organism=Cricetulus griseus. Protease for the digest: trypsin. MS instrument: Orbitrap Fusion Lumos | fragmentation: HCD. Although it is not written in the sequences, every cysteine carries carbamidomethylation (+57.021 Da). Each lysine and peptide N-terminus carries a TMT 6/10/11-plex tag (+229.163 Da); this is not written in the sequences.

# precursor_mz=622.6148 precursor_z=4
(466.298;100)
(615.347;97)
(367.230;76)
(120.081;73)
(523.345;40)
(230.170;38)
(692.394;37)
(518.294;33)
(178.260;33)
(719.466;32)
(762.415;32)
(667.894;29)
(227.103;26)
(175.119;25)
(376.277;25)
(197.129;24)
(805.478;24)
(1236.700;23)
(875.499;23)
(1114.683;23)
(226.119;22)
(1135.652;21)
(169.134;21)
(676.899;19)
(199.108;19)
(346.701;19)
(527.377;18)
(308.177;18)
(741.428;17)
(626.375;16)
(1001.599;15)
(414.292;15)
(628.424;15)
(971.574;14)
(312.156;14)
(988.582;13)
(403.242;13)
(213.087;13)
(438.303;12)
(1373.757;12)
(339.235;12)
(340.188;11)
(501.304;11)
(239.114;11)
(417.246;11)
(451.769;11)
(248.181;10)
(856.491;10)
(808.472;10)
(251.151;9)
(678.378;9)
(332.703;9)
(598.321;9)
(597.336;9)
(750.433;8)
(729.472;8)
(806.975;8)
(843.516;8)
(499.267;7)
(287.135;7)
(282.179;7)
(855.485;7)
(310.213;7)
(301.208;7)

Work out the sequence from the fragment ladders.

Precursor record: m/z 622.6148 | charge 4+ | neutral mass 2486.430 Da.

y ladder as read from the C-terminus, with water plus a proton (19.018) as the base:
y1 175.119: +156.101 = R
y3 417.246: +242.127 = a mass that would fit E + L/I
y4 518.294: +101.048 = T
y5 615.347: +97.053 = P
y6 762.415: +147.068 = F
y7 875.499: +113.084 = L/I
y8 988.582: +113.083 = L/I
y9 1135.652: +147.070 = F
y10 1236.700: +101.048 = T
y11 1373.757: +137.057 = H
Whole peptide (MH+) minus the last y ion: 1113.68 = a gap, left open

b ions read from the N-terminal end; the starting point is a proton (1.007):
b1 367.230: +366.223 = H with the terminal +229.16
b2 466.298: +99.068 = V
b4 692.394: +226.096 = a mass that would fit E + P
b5 805.478: +113.084 = L/I
b7 1001.599: +196.121 = a mass that would fit P + V
b8 1114.683: +113.084 = L/I

These steps get as far as HV{226.096}L{196.121}LHTFLLFPT{242.127}R, leaving the gaps open. Read L as L or I.

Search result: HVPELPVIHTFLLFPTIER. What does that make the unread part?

PE accounts for the 226.096 gap (calc. 226.095).
PV accounts for the 196.121 gap (calc. 196.121).
IE accounts for the 242.127 gap (calc. 242.127).
The whole peptide comes to 2486.425 Da, against 2486.430 measured.

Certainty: 99%
Assigned peaks: 120.081 = imm F, 169.134 = VP-CO internal, 175.119 = y1, 197.129 = VP internal, 199.108 = PT internal, 227.103 = PE internal, 230.170 = cleaved tag, 239.114 = HT internal, 251.151 = IH internal, 282.179 = b3^2, 287.135 = y2-NH3, 308.177 = y5^2, 310.213 = LPV internal, 339.235 = a1, 340.188 = PEL internal, 346.701 = b4^2, 367.230 = b1, 403.242 = b5^2, 417.246 = y3, 438.303 = a2, 451.769 = b6^2, 466.298 = b2, 499.267 = IHTF internal, 501.304 = b7^2, 518.294 = y4, 597.336 = y5-H2O, 598.321 = y5-NH3, 615.347 = y5, 626.375 = b9^2, 667.894 = b10-H2O^2, 676.899 = b10^2, 678.378 = y11-H2O^2, 692.394 = b4, 741.428 = b11-H2O^2, 750.433 = b11^2, 762.415 = y6, 805.478 = b5, 806.975 = b12^2, 875.499 = y7, 988.582 = y8, 1001.599 = b7, 1114.683 = b8, 1135.652 = y9, 1236.700 = y10, 1373.757 = y11
Apparently also in the isolation window: ALLTTNQLPQPDVFPVFK, 4+, precursor 622.37. Ions: 376.277 = y1, 414.292 = b2, 523.345 = y2, 527.377 = b3, 628.424 = b4, 719.466 = y4, 729.472 = b5, 843.516 = b6, 971.574 = b7